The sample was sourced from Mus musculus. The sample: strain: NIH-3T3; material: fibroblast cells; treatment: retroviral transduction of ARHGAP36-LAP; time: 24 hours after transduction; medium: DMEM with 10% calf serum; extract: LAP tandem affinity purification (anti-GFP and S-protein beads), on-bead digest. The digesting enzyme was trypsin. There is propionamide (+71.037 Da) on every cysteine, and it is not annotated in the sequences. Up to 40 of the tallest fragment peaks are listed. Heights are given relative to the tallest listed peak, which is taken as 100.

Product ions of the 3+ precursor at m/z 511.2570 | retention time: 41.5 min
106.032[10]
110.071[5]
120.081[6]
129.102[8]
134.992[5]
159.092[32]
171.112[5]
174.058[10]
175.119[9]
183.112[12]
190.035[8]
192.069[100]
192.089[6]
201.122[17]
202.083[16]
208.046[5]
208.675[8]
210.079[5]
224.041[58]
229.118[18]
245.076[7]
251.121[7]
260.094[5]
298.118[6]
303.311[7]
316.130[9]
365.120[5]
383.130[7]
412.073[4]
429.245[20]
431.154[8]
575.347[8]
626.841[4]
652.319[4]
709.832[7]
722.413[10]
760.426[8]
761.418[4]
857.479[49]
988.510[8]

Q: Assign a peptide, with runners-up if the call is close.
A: LDEWMPTKENLR (very strong)

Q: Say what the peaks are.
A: [(175.119, "y1"), (760.426, "y6"), (857.479, "y7"), (429.245, "y7++"), (988.510, "y8"), (652.319, "y10++"), (709.832, "y11++"), (229.118, "b2"), (201.122, "a2"), (431.154, "int(DEW)"), (159.092, "imm(W)")]

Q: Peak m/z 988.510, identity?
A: m/z: 988.510 | Ion: y8 | Description: the last 8 residues (MPTKENLR), charge 1+